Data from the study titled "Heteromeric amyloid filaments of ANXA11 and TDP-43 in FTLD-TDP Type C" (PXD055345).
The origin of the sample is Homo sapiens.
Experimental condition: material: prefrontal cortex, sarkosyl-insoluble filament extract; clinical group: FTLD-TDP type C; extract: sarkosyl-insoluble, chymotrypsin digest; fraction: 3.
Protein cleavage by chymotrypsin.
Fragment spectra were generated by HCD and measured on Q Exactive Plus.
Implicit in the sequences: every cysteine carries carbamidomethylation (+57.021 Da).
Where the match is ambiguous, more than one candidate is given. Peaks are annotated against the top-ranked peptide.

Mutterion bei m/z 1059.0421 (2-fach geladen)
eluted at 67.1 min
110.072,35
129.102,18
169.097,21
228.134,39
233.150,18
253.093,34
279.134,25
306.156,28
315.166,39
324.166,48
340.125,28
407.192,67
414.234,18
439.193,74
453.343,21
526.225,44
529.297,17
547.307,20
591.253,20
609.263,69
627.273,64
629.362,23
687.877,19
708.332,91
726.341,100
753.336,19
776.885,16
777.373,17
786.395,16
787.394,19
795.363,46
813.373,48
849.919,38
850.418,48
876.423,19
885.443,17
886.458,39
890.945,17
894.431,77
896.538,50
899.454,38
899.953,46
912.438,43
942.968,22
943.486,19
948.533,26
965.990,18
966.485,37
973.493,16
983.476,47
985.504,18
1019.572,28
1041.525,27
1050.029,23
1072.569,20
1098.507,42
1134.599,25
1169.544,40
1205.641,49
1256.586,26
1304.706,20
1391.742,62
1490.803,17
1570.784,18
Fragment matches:
726.341	b7
708.332	b7-18
894.431	b9-18
439.193	b4
609.263	b6-18
627.273	b6
1391.742	y14
1205.641	y12
850.418	b17(2+) 13C
813.373	b8
324.166	b3
983.476	b10
899.953	b18(2+) 13C
795.363	b8-18
526.225	b5
912.438	b9
1098.507	b11
1169.544	b12
228.134	VQ internal
315.166	SVQ internal
899.454	b18(2+)
849.919	b17(2+)
966.485	y19(2+) 13C
110.072	imm(H)
253.093	HD internal
1019.572	y10
306.156	b3-18
340.125	SHD internal
948.533	y9
1256.586	b13
1134.599	y11
1050.029	precursor-18(2+)
942.968	b19(2+)
169.097	b2-18
1304.706	y13
547.307	y5
1570.784	b16
965.990	y19(2+)
414.234	SVQV internal
233.150	y2
1490.803	y15
529.297	y5-18
777.373	b16-17(2+)
890.945	b18-17(2+)
776.885	b16-18(2+)
Rank 1: VSHDSTVSVADASKSVQVSTL
Conf.: very high, 99%
Modifications: none
Molecular formula: C88H149N25O35
Matched intensity: 78%
Protein: Actin-related protein 2/3 complex subunit 1A (ARPC1A, Q92747)
Species: Homo sapiens
Residues whose order the peaks leave open: V1-S2, K14-V16, T20-L21